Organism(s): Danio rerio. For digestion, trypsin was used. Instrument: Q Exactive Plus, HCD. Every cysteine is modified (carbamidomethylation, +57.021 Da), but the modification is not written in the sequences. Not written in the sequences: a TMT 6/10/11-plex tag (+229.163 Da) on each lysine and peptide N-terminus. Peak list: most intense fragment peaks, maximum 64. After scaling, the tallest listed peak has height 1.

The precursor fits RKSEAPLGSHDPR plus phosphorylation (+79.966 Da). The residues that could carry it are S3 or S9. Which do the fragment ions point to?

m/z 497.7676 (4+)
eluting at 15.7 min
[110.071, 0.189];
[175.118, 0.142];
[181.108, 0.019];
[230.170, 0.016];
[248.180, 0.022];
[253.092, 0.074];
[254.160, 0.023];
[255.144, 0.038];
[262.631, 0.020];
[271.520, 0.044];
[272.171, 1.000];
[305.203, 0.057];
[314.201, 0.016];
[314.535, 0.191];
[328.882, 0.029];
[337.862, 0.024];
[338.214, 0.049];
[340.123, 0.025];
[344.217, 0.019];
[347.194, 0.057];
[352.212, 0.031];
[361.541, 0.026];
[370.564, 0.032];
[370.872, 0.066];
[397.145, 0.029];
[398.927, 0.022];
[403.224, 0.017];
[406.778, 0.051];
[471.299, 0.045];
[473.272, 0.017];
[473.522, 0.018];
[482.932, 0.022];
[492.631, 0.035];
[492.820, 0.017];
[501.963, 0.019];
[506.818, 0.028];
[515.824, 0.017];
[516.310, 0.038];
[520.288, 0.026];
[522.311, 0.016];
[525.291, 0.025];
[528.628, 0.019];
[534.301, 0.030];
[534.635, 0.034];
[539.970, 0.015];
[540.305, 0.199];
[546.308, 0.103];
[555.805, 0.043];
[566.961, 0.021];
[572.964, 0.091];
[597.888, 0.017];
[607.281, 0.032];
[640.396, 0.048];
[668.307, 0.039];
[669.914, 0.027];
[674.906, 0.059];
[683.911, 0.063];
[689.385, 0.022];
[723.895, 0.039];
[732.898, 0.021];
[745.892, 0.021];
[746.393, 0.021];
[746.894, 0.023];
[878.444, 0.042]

A fit to b4+++ at 347.194, b5+++ at 370.872 and b5++ at 555.805 is obtained with S3 and not with S9. The site of modification is S3; the peptide is RKS(ph)EAPLGSHDPR.

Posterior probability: 0.99
Fragment annotation: immonium H at 110.071; y1 at 175.118; tag ion at 230.170; int(HD) at 253.092; y2-H2O at 254.160; y2-NH3 at 255.144; y4++ at 262.631; y2 at 272.171; int(SHD) at 340.123; b4+++ at 347.194; b5+++ at 370.872; int(GSHD) at 397.145; b6+++ at 403.224; b3-H3PO4++ at 406.778; b4-H3PO4++ at 471.299; precursor-H3PO4++++ at 473.272; precursor-H3PO4++++ iso1 at 473.522; b5-H3PO4++ at 506.818; b4++ at 520.288; b5++ at 555.805; b11+++ at 572.964; int(PLGSHD) at 607.281; b8-H3PO4++ at 640.396; y6 at 668.307; b9-H3PO4++ at 683.911; b8++ at 689.385; b9-H2O++ at 723.895; b9++ at 732.898; y8 at 878.444